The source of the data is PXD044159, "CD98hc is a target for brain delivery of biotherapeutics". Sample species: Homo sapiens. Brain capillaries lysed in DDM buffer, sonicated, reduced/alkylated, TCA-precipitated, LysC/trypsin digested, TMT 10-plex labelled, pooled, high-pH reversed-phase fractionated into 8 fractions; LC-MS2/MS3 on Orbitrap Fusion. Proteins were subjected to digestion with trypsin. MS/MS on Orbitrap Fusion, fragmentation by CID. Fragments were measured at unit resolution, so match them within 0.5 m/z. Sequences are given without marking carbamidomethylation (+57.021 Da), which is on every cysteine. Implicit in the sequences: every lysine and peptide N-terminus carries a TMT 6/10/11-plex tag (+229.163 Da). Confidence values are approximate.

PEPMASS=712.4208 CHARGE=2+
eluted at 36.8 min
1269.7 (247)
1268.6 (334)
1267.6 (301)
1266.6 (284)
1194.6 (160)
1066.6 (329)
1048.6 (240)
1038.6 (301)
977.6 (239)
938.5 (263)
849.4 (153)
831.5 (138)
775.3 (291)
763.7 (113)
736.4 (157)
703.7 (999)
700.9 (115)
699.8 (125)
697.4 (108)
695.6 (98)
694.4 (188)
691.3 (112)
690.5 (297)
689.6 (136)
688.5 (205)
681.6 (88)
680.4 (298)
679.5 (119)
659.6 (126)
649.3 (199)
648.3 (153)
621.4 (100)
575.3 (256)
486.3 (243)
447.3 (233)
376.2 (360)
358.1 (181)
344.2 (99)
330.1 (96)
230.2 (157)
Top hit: QQYSIQAK 99%
Mods: only the fixed ones
Molecular formula: C58[13C]8H108N14[15N]2O18
Calculated mass: 1422.8237 Da
Share of listed intensity explained: 54%
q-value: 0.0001
From protein: Pleckstrin homology domain-containing family G member 3 (PLEKHG3, A1L390)
Location: 370-377
Protein's organism: Homo sapiens
Order not fixed by the main ion series: none
Fragment matches:
m/z 376.2: y1
m/z 447.3: y2
m/z 575.3: y3
m/z 688.5: y4
m/z 775.3: y5
m/z 938.5: y6
m/z 1066.6: y7
m/z 358.1: b1
m/z 486.3: b2
m/z 649.3: b3
m/z 736.4: b4
m/z 849.4: b5
m/z 977.6: b6
m/z 831.5: b5-H2O
m/z 330.1: a1
m/z 621.4: a3
m/z 1048.6: b7 or y7-H2O
m/z 703.7: precursor-H2O^2+